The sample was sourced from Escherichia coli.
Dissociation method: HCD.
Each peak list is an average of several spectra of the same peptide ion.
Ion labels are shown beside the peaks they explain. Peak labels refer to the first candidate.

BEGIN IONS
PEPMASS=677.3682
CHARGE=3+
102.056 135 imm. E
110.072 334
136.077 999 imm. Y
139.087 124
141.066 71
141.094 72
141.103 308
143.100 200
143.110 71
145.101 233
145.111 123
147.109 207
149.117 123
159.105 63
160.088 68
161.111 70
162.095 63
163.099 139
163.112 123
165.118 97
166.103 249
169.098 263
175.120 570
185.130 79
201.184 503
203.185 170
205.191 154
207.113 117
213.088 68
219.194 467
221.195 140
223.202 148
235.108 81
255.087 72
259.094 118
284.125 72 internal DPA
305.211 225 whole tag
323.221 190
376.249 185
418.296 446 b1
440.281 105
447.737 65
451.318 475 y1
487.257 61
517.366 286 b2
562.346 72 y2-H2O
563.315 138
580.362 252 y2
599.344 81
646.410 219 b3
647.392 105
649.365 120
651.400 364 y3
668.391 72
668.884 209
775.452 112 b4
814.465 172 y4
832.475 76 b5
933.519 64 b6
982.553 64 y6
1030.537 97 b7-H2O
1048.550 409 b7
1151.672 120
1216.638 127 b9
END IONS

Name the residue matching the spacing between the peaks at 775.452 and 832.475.
They sit 57.023 apart, and that matches glycine (G) (residue mass 57.021).

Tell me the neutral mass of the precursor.
The calculation (m/z − 1.00728) × 3 returns 2029.083 Da.

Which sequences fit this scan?
(itraq8)-LVEEGTDPAYAEK(itraq8) [99%]

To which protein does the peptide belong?
Ketol-acid reductoisomerase (NADP(+)) (ilvC, P05793), residues 240 to 252.

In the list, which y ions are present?
y1, y2, y3, y4 and y6.